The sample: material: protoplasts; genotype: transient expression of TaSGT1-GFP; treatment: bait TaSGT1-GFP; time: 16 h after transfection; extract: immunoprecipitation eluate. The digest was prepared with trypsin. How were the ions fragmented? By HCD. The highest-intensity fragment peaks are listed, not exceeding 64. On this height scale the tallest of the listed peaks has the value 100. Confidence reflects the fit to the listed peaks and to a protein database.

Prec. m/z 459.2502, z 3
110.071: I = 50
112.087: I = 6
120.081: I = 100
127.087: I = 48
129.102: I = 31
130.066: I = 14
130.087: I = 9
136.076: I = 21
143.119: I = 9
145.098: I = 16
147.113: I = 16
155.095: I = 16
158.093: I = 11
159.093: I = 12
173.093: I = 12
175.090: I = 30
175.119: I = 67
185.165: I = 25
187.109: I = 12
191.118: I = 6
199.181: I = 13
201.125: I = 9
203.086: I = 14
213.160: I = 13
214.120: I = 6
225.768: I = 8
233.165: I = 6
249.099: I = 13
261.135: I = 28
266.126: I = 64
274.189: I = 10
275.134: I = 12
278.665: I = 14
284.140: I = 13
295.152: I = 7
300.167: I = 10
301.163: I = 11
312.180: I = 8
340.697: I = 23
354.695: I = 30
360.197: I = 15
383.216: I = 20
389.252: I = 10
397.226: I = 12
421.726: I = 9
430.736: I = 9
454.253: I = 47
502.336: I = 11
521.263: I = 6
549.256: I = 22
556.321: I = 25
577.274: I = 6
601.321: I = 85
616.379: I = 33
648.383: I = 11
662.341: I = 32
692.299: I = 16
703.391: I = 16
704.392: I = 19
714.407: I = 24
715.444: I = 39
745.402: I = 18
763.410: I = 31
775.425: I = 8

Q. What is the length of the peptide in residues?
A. 11 residues.

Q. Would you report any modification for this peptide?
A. No, nothing to report.

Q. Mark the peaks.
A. 175.12 (y1), 312.18 (y2), 383.22 (y3), 454.25 (y4), 601.32 (y5), 301.16 (y5^2), 714.41 (y6), 266.13 (b2), 549.26 (b4), 275.13 (b4^2), 662.34 (b5), 775.43 (b6), 158.09 (y1-17), 295.15 (y2-17), 249.10 (b2-17), 521.26 (a4), 284.14 (int. PW), 397.23 (int. PWL), 110.07 (immonium H), 112.09 (immonium R-17), 120.08 (immonium F), 159.09 (immonium W)

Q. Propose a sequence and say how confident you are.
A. HQPWLIFAAHR (99%)

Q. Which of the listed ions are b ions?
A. b2, b4, b5 and b6.